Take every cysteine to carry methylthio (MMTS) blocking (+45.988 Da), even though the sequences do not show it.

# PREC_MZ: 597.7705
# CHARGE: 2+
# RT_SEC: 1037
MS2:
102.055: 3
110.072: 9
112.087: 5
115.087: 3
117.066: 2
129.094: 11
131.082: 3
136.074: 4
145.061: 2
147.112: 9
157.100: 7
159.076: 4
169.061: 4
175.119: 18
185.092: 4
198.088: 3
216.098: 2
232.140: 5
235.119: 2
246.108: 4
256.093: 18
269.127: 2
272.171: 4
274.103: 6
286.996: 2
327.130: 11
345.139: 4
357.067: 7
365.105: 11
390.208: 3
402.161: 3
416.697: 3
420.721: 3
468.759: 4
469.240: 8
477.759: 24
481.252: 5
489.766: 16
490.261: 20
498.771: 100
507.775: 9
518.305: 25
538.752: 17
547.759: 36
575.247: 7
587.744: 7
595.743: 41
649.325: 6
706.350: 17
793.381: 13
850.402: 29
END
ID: [Acetyl]-SGSAGSGGTTGSAR - 0.99
Mods: acetylation on the N-terminus
Molecular formula: C44H75N17O22
Calculated monoisotopic mass: 1193.5273 Da
Precursor error: -0.7 ppm
Matched intensity: 27%
Bonds covered: 7 of 13
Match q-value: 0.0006
From protein: Eukaryotic initiation factor 4A-III (EIF4A3, Q5ZM36)
Position in protein: 2-15
Precursor neutral mass: 1193.526 Da
Peak assignments:
175.119 → y1
390.208 → y4
649.325 → y7
706.350 → y8
793.381 → y9
850.402 → y10
274.103 → b3
345.139 → b4
402.161 → b5
416.697 → y10-18^2
169.061 → b2-18
256.093 → b3-18
327.130 → b4-18
102.055 → a1
159.076 → a2
246.108 → a3
198.088 → GSA-18 internal
216.098 → GSA internal
112.087 → imm R-17

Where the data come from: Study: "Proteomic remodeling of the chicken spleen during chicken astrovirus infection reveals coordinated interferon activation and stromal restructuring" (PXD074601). The material is from Gallus gallus. Sample conditions: strain: specific-pathogen-free White Leghorn; material: spleen; time: 4 days post-infection. Cleaved with trypsin. Recorded on Q Exactive.